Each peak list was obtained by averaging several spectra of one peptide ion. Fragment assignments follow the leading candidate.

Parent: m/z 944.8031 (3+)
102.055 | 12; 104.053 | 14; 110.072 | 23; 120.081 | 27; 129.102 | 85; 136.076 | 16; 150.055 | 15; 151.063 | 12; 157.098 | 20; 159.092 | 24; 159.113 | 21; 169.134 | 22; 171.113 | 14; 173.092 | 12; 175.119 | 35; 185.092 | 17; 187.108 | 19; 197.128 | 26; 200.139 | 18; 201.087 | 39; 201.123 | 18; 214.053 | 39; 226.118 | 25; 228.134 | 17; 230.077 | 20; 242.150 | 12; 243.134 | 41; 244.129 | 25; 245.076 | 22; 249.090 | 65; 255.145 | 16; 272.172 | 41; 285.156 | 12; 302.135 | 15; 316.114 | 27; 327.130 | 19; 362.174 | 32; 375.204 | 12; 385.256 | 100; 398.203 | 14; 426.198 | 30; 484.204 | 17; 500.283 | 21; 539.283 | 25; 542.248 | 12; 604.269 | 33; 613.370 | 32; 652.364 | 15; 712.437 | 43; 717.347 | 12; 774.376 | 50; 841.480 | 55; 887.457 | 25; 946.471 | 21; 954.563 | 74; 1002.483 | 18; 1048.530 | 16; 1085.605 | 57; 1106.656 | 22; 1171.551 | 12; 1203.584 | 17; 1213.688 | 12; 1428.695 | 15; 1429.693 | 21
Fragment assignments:
m/z 175.119: y1
m/z 272.172: y2
m/z 385.256: y3
m/z 500.283: y4
m/z 613.370: y5
m/z 712.437: y6
m/z 841.480: y7
m/z 954.563: y8
m/z 1085.605: y9
m/z 1213.688: y10
m/z 1048.530: y17++
m/z 249.090: b2
m/z 362.174: b3
m/z 1203.584: b10
m/z 255.145: y2-NH3
m/z 185.092: b2-CH4SO
m/z 243.134: internal LE
m/z 244.129: internal DK
m/z 102.055: immonium E
m/z 104.053: immonium M
m/z 110.072: immonium H
m/z 120.081: immonium F
m/z 159.092: immonium W
Proposed sequence: TM(ox)LFN(deam)IHTLDWDDKMLEVLDIPR
Posterior probability: 99%
Chemical formula: C127H198N30O39S2; Calculated monoisotopic mass: 2831.3874 Da; Intensity explained: 47%; From protein: Glycerol kinase (glpK, P0A6F3); Position in protein: 190-212; Species: Escherichia coli

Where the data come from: The biological source of the sample is Escherichia coli. These are HCD spectra.